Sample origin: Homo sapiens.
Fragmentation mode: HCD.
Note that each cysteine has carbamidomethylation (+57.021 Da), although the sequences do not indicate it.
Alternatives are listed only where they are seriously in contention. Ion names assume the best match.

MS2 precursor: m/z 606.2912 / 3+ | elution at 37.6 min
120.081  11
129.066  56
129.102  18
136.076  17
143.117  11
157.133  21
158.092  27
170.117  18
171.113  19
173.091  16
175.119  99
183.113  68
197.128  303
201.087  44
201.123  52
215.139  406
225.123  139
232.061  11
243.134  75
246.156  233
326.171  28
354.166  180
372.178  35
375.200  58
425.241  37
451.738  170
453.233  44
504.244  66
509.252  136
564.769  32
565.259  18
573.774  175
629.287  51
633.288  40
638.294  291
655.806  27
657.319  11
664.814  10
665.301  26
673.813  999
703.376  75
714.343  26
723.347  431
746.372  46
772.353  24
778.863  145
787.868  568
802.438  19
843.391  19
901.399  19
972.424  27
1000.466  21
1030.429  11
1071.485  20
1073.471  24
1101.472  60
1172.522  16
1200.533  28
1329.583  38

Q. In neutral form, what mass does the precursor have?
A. Take the m/z, subtract 1.00728, multiply what remains by 3, and you get 1815.852 Da.

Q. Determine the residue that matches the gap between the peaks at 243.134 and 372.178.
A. That is a gap of 129.044, so it matches glutamate (E) (residue mass 129.043).

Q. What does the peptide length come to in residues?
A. It contains 15 residues.

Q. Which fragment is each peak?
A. 175.119 -> y1; 246.156 -> y2; 375.200 -> y3; 504.244 -> y4; 633.288 -> y5; 746.372 -> y6; 451.738 -> y7^2+; 509.252 -> y8^2+; 573.774 -> y9^2+; 638.294 -> y10^2+; 673.813 -> y11^2+; 723.347 -> y12^2+; 787.868 -> y13^2+; 243.134 -> b2; 372.178 -> b3; 1071.485 -> b9; 657.319 -> b11^2+; 158.092 -> y1-NH3; 1000.466 -> y8-NH3; 564.769 -> y9-H2O^2+; 565.259 -> y9-NH3^2+; 629.287 -> y10-H2O^2+; 1329.583 -> y11-NH3; 665.301 -> y11-NH3^2+; 714.343 -> y12-H2O^2+; 778.863 -> y13-H2O^2+; 225.123 -> b2-H2O; 354.166 -> b3-H2O; 453.233 -> b4-H2O; 215.139 -> a2; 143.117 -> internal VA-CO; 171.113 -> internal VA; 173.091 -> internal AE-CO; 201.087 -> internal AE

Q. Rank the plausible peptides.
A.
1) EIEVAEEDRLEEEAR: 0.99

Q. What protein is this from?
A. Testis-specific Y-encoded-like protein 1 (TSPYL1, Q9H0U9), residues 201 to 215.

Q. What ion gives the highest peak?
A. m/z 673.813 represents y11^2+, namely the last 11 residues (AEEDRLEEEAR), charge 2+.

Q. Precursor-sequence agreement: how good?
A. The m/z calculates to 606.2902, so the error is +1.7 ppm.

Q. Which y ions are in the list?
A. y1, y2, y3, y4, y5, y6, y7, y8, y9, y10, y11, y12 and y13.